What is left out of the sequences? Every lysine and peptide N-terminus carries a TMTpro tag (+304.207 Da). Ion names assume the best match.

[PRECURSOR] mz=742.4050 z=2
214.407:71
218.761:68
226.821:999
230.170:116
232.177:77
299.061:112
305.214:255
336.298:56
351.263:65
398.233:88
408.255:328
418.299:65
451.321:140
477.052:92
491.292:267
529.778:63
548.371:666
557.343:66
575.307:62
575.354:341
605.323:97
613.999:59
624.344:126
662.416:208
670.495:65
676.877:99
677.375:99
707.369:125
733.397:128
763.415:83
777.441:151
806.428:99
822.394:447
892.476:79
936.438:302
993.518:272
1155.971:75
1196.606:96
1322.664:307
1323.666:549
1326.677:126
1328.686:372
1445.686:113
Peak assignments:
y1 +K	451.321
y2 +P	548.371
y3 +N	662.416
y4 +D	777.441
y5 +D	892.476
y6 +T	993.518
b1 +W	491.292
b3 +TD	707.369
b4 +D	822.394
b5 +N	936.438
p-H2O^2	733.397
cleaved tag	305.214
Candidate: WTDDNPK
Match confidence: confident, 99%
PTMs: only the fixed ones; Molecular formula: C54[13C]14H104N12[15N]4O20; Theoretical neutral mass: 1482.7964 Da; Error: -0.6 ppm; Share of listed intensity explained: 38%; Bonds covered: 6 of 6; Protein: MotA/TolQ/ExbB proton channel domain-containing protein (Bd1168, Q6MNS0); Species: Bdellovibrio bacteriovorus; Observed mass: 1482.795 Da; Stretches of unproven order: none

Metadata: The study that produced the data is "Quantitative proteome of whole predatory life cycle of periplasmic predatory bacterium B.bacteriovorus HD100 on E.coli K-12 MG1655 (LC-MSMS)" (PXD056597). Sample organism: Bdellovibrio bacteriovorus HD100. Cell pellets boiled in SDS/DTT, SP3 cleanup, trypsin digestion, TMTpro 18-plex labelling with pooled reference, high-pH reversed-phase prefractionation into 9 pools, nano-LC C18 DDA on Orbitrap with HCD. Sample conditions: strain: HD100 and K-12 MG1655; material: cell pellet; genotype: wild type; medium: Ca/HEPES buffer. The protease used was trypsin. Acquisition instrument: Orbitrap Fusion Lumos.